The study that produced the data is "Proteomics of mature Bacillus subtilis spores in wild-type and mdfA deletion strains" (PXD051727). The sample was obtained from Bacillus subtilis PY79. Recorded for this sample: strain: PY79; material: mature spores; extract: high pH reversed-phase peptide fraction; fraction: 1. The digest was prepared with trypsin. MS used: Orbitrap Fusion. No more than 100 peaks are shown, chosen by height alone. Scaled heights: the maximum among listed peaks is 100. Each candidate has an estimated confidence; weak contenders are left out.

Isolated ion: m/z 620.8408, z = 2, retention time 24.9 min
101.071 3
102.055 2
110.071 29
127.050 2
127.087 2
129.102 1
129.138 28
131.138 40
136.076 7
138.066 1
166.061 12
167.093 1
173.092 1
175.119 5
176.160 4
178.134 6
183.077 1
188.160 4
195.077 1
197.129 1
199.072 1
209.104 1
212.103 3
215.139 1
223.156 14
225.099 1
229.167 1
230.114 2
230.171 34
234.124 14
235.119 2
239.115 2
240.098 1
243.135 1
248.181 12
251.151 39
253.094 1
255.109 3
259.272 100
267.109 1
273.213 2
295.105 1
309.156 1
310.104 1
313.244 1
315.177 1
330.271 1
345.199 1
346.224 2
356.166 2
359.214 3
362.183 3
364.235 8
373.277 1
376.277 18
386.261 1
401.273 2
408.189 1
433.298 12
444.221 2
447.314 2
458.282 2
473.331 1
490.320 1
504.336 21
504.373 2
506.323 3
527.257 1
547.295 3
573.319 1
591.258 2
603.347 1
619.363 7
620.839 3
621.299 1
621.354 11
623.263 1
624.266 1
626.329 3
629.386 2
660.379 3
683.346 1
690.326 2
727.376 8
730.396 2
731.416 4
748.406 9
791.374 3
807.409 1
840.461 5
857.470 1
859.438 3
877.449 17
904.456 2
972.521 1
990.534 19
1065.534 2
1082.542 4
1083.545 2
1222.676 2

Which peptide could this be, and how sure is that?
LHLEEDAGK(tmt)
Probability correct: 0.99

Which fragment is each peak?
- 376.277: y1
- 433.298: y2
- 504.336: y3
- 748.406: y5
- 877.449: y6
- 990.534: y7
- 251.151: b2
- 364.235: b3
- 730.396: y5-H2O
- 859.438: y6-H2O
- 972.521: y7-H2O
- 346.224: b3-H2O
- 223.156: a2
- 620.839: parent++
- 102.055: imm. E
- 110.071: imm. H
- 230.171: whole tag
- 129.138: reporter
- 131.138: reporter

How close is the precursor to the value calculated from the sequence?
Error in ppm: +0.7 (calculated m/z 620.8404).

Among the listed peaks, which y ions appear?
y1, y2, y3, y5, y6 and y7.

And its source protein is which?
Aspartyl/glutamyl-tRNA(Asn/Gln) amidotransferase subunit B (gatB, O30509), residues 121 to 129.

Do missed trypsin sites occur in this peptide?
None were missed.